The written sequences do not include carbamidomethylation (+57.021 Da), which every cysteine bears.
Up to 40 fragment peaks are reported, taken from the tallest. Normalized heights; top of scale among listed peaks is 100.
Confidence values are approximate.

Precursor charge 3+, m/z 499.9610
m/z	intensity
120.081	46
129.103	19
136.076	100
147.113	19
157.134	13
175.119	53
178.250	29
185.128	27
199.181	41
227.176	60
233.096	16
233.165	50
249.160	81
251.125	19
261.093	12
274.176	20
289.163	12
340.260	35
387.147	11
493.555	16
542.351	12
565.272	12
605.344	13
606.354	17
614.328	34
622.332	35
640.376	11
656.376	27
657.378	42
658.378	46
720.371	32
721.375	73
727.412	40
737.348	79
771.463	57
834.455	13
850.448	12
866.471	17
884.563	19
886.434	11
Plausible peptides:
- TKVDTLIIIPNDR 90%
Modified residues: none | Molecular formula: C66H116N18O21 | Theoretical neutral mass: 1496.8562 Da | Error: +3.3 ppm | Matched intensity: 22% | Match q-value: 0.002 | Measured neutral mass: 1496.861 Da | Order not fixed by the main ion series: T1-L6, P10-D12
Identified fragments: {"175.119": "y1", "251.125": "y4++", "614.328": "y5", "727.412": "y6", "658.378": "b6", "771.463": "b7", "340.260": "internal-LII"}

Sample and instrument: The material is from Moorella thermoacetica ATCC 39073. Experimental condition: strain: ATCC 39073. The sample was digested using trypsin. The instrument in this experiment was Orbitrap Fusion Lumos; ions were fragmented by HCD.